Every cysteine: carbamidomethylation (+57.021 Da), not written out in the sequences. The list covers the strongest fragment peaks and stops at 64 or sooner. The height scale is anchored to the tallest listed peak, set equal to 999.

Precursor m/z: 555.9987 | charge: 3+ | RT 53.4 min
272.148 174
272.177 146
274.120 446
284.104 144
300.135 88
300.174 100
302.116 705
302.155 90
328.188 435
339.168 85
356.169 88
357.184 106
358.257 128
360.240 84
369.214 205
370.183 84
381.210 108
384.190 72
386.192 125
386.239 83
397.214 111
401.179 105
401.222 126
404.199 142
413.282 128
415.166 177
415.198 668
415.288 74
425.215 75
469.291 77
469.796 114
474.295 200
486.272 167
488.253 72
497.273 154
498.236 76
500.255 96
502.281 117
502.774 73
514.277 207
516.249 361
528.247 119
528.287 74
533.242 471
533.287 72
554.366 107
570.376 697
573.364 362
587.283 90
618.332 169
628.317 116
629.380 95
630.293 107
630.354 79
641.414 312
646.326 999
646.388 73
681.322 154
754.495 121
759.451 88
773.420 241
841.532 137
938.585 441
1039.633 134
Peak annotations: y3 360.240, y5 570.376, y6 641.414, y7 754.495, y8 841.532, y9 938.585, y9++ 469.796, y10 1039.633, b3 328.188, internal PSIA 369.214, internal WLT 401.222, internal LDW 415.198, internal DWLT 516.249, internal LDWL 528.287
Top candidate: VLDWLTPSIAPLKGR
Match probability: 99%
Next best: none
Mods: none | Calculated mass: 1664.9614 Da | Mass error: +7.7 ppm | Explained intensity: 32% | Bonds covered: 8 of 14 | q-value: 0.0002 | Observed mass: 1664.974 Da

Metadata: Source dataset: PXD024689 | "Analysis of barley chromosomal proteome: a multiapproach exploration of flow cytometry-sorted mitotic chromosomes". Origin (species): Hordeum vulgare. The study characterises the proteome of barley mitotic metaphase chromosomes purified by flow cytometric sorting, testing several nuclease-assisted protein extraction and peptide fractionation protocols. Enrichment of chromosomal proteins was assessed against the original root-tip homogenate and the chromosome-depleted fraction. Recorded for this sample: strain: Morex. Enzymatic digestion was performed using trypsin. What were the spectra measured on? maXis.